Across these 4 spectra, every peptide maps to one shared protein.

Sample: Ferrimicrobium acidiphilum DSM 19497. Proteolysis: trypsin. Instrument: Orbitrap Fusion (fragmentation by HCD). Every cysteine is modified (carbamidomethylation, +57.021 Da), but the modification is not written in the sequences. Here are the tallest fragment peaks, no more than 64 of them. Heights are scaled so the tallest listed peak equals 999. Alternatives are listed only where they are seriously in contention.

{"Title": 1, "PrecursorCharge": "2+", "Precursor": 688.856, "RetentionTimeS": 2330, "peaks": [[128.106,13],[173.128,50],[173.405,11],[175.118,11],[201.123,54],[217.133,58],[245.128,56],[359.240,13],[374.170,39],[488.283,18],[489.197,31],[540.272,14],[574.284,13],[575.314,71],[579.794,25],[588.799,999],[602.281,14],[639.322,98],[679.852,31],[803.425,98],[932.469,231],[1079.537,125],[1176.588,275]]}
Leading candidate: VTPFQ(deam)DLSEALR
Certainty: firm, 99%
Marked peaks: y10 2+ at 588.799 | y10 at 1176.588 | y8 at 932.469 | y9 at 1079.537 | y7 at 803.425 | y11 2+ at 639.322 | y5 at 575.314 | PF-CO internal at 217.133 | PF internal at 245.128 | b2 at 201.123 | a2 at 173.128 | PFQ(deam) internal at 374.170 | parent-H2O 2+ at 679.852 | PFQ(deam)D internal at 489.197 | y10-H2O 2+ at 579.794 | y4 at 488.283 | y9 2+ at 540.272 | PFQ(deam)DL internal at 602.281 | y3 at 359.240 | b5 at 574.284 | y1 at 175.118

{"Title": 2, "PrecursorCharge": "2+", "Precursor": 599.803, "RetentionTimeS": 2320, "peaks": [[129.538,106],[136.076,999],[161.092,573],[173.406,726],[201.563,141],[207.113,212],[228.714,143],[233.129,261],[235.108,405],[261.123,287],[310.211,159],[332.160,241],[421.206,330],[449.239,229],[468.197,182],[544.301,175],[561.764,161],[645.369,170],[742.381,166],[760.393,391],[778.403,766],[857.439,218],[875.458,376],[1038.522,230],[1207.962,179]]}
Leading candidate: YALTLTDPYAA
Certainty: firm, 99%
Marked peaks: immonium Y at 136.076 | b7 at 778.403 | y2 at 161.092 | b2 at 235.108 | b7-H2O at 760.393 | b8 at 875.458 | y4 at 421.206 | PY internal at 261.123 | PY-CO internal at 233.129 | PYA internal at 332.160 | b9 at 1038.522 | b4 at 449.239 | b8-H2O at 857.439 | a2 at 207.113 | b6-H2O at 645.369

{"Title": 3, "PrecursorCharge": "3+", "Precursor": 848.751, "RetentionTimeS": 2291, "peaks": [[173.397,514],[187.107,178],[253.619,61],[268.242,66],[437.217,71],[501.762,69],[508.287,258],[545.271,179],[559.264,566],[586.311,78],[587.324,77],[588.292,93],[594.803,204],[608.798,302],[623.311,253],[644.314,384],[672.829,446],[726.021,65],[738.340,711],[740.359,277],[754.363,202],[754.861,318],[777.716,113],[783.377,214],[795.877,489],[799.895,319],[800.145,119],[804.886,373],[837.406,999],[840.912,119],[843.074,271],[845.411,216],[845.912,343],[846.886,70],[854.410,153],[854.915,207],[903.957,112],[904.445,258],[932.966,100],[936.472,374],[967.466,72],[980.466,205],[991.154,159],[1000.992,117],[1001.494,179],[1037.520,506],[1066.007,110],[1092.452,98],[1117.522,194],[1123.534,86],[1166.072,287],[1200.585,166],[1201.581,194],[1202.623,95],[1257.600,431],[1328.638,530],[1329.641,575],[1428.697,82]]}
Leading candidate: DVSLEHALDHVAGYTVVN(deam)DVSFR
Certainty: firm, 99%
Marked peaks: y7 at 837.406 | y6 at 738.340 | y12 isotope at 1329.641 | b10 2+ at 559.264 | y12 at 1328.638 | y9 at 1037.520 | b15-H2O 2+ at 795.877 | b13 2+ at 672.829 | y11 at 1257.600 | b12 2+ at 644.314 | y8 at 936.472 | b15 2+ at 804.886 | b16-H2O 2+ isotope at 845.912 | b14 2+ isotope at 754.861 | b11 2+ at 608.798 | parent-NH3 3+ at 843.074 | y4 at 508.287 | y5 at 623.311 | b16-H2O 2+ at 845.411 | b16 2+ isotope at 854.915 | b9 at 980.466 | b14 2+ at 754.363 | y10 isotope at 1201.581 | b10 at 1117.522 | y18 2+ isotope at 1001.494 | a2 at 187.107 | y10 at 1200.585 | b16 2+ at 854.410 | y18 2+ at 1000.992 | b17 2+ at 903.957

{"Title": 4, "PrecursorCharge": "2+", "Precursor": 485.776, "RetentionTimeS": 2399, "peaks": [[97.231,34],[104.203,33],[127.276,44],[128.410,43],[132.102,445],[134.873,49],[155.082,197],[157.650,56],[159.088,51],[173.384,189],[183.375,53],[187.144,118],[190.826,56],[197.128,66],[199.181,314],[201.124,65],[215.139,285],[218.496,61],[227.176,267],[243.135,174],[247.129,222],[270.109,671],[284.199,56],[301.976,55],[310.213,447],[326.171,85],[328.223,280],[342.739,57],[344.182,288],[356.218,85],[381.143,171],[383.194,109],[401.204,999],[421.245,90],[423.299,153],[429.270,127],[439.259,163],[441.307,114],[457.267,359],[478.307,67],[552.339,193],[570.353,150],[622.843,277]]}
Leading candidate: ILTLEPGDL
Certainty: firm, 99%
Marked peaks: y4 at 401.204 | PGD internal at 270.109 | b3-H2O at 310.213 | y1 at 132.102 | LTLE internal at 457.267 | a2 at 199.181 | TLE internal at 344.182 | LT internal at 215.139 | b3 at 328.223 | b2 at 227.176 | y2 at 247.129 | PG internal at 155.082 | b5-H2O at 552.339 | LE internal at 243.135 | b4-H2O at 423.299 | b5 at 570.353 | LT-CO internal at 187.144 | b4 at 441.307 | y4-H2O at 383.194 | TLE-H2O internal at 326.171 | LT-H2O internal at 197.128

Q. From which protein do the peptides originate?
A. Ureidoglycolate lyase (FEAC_00460, A0A0D8FY25).

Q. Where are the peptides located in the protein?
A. VTPFQDLSEALR (24-35), YALTLTDPYAA (98-108), DVSLEHALDHVAGYTVVNDVSFR (134-156), ILTLEPGDL (226-234).

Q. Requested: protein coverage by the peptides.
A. Covered residues: 55/281 (20%).